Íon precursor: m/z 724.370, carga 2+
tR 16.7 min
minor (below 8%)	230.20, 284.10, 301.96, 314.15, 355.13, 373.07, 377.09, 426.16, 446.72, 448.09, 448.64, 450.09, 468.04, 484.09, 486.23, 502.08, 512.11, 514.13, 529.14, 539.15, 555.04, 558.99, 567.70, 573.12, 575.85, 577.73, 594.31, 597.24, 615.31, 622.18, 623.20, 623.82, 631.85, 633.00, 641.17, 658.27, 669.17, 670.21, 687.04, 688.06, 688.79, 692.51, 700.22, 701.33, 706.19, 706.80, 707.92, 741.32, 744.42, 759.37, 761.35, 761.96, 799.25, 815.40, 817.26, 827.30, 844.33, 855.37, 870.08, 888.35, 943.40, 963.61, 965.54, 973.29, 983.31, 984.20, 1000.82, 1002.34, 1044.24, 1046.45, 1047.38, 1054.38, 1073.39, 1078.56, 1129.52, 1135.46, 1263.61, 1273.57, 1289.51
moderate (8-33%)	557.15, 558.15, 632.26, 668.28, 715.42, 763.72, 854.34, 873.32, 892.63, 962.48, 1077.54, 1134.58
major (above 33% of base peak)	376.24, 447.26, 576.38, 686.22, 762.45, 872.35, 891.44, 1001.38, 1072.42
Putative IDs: {"ALEGDAEWEAK[TMT6plex]": 0.99}
Modifications: a TMT 6/10/11-plex tag on K11
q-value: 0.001
Protein's organism: Escherichia coli
Neutral mass: 1446.725 Da
Identified fragments: b(3) at 314.15; y(1) at 376.24; y(1) isotope at 377.09; y(2) at 447.26; y(2) isotope at 448.09; b(5) at 486.23; b(6) at 557.15; y(3) at 576.38; y(9)++ at 632.26; a(7) at 658.27; b(7)-H2O at 668.28; b(7)-H2O isotope at 669.17; b(7) at 686.22; b(7) isotope at 687.04; y(10)++ at 688.79; precursor-H2O++ at 715.42; y(4) at 762.45; a(8) at 844.33; b(8)-H2O at 854.34; b(8)-H2O isotope at 855.37; b(8) at 872.35; b(8) isotope at 873.32; y(5) at 891.44; y(5) isotope at 892.63; y(6) at 962.48; y(6) isotope at 963.61; b(9)-H2O at 983.31; b(9)-H2O isotope at 984.20; b(9) at 1001.38; b(9) isotope at 1002.34; b(10)-H2O at 1054.38; b(10) at 1072.42; b(10) isotope at 1073.39; y(7) at 1077.54; y(7) isotope at 1078.56; y(8) at 1134.58; y(8) isotope at 1135.46; y(9) at 1263.61

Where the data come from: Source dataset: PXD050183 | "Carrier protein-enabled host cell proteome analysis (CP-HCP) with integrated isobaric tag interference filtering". Source species: Escherichia coli. Experimental condition: strain: DH5-alpha; material: cell lysate digest; medium: LB broth. Digestion was done with trypsin. Tandem mass spectra were obtained on Orbitrap Fusion by means of CID fragmentation. Fragments were measured at unit resolution, so match them within 0.5 m/z.